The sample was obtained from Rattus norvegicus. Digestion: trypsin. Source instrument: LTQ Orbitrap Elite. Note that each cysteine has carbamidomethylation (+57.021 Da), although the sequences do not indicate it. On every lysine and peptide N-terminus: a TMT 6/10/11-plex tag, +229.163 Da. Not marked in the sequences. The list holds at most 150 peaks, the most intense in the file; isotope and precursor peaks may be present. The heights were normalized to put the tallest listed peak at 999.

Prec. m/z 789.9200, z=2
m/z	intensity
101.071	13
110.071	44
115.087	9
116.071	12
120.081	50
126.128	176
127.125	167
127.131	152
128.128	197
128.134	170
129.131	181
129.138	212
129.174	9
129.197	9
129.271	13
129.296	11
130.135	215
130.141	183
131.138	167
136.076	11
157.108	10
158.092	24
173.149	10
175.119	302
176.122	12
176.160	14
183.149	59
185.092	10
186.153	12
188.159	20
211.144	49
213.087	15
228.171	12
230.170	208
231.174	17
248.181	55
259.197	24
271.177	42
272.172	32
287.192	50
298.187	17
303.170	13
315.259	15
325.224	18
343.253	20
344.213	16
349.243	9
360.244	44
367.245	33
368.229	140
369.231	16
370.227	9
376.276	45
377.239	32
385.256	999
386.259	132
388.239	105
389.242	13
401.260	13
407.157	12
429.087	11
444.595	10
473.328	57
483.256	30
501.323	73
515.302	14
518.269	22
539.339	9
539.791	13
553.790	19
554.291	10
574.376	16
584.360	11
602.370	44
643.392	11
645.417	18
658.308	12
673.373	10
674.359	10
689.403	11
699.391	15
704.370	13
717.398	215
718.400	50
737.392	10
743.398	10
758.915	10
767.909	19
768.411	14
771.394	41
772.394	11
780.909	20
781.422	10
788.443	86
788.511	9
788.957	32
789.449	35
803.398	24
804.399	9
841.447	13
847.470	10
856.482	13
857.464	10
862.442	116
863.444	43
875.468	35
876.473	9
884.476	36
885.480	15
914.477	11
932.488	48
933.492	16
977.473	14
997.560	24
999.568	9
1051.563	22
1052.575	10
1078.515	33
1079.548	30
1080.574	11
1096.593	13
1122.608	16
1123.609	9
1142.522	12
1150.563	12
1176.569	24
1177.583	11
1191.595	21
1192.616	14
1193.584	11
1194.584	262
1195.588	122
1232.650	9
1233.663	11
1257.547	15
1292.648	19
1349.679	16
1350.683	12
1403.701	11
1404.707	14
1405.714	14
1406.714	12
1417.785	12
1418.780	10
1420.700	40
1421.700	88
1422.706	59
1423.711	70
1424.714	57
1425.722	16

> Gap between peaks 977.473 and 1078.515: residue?
They sit 101.042 apart, and that matches threonine (T) (residue mass 101.048).

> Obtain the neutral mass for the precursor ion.
It is 1577.825 Da, since (m/z − 1.00728) × 2 gives that value.

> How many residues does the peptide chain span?
Residue count: 13.

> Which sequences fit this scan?
GTITDASGFDPLR, probability 0.99

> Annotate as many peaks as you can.
120.081,F immonium
126.128,reporter ion
127.125,reporter ion
127.131,reporter ion
128.128,reporter ion
128.134,reporter ion
129.131,reporter ion
129.138,reporter ion
130.135,reporter ion
130.141,reporter ion
131.138,reporter ion
157.108,y1-H2O
158.092,y1-NH3
175.119,y1
176.122,y1 13C
183.149,int PL-CO
185.092,int DP-CO
211.144,int PL
213.087,int DP
230.170,intact tag
231.174,intact tag 13C
259.197,a1
271.177,y2-NH3
287.192,b1
360.244,a2
367.245,y3-H2O
368.229,y3-NH3
369.231,y3-NH3 13C
370.227,b2-H2O
385.256,y3
386.259,y3 13C
388.239,b2
389.242,b2 13C
407.157,int SGFD
473.328,a3
483.256,y4-NH3
501.323,b3
574.376,a4
584.360,b4-H2O
602.370,b4
689.403,a5
699.391,b5-H2O
704.370,y6
717.398,b5
718.400,b5 13C
780.909,precursor-H2O++
847.470,a7
857.464,b7-H2O
862.442,y8
863.444,y8 13C
875.468,b7
876.473,b7 13C
914.477,b8-H2O
932.488,b8
933.492,b8 13C
977.473,y9
1051.563,a9
1052.575,a9 13C
1078.515,y10
1079.548,b9
1176.569,b10-H2O
1191.595,y11
1194.584,b10
1195.588,b10 13C
1292.648,y12

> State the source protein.
Annexin (Anxa11, F7FLB7), residues 293 to 305.

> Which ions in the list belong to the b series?
b1, b2, b3, b4, b5, b7, b8, b9 and b10.

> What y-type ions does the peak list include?
y1, y3, y6, y8, y9, y10, y11 and y12.